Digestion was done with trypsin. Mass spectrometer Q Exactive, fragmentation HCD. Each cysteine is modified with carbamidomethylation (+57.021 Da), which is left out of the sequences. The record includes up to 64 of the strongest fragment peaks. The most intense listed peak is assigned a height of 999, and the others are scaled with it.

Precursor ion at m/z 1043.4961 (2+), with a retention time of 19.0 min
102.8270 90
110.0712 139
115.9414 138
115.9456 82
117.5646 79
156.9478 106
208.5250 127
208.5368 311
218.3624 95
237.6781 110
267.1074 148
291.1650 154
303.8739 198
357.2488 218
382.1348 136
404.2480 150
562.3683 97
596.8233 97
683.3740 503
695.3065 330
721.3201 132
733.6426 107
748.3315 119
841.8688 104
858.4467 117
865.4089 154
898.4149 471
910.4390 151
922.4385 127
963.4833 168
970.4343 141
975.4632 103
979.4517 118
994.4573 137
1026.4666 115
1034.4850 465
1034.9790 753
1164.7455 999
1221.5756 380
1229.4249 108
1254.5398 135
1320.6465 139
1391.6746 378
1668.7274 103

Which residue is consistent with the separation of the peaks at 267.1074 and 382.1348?
A residue mass of 115.0269, that of aspartate (D), matches the observed gap of 115.0274.

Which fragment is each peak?
291.17 y3; 404.25 y4; 963.48 y9; 1221.58 y11; 1320.65 y12; 1391.67 y13; 910.44 y17^2; 267.11 b2; 382.13 b3; 695.31 b6; 865.41 b8; 994.46 b9; 1254.54 b11; 841.87 b15^2; 898.41 b16^2; 970.43 b18^2; 748.33 b7-18; 1034.49 prec-18^2; 1034.98 prec-17^2; 110.07 immonium H

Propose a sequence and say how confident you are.
HEDANKAVEEMNGKEISGK [99%]

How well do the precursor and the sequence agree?
m/z calculated: 1043.4971. Resulting error: -1.0 ppm.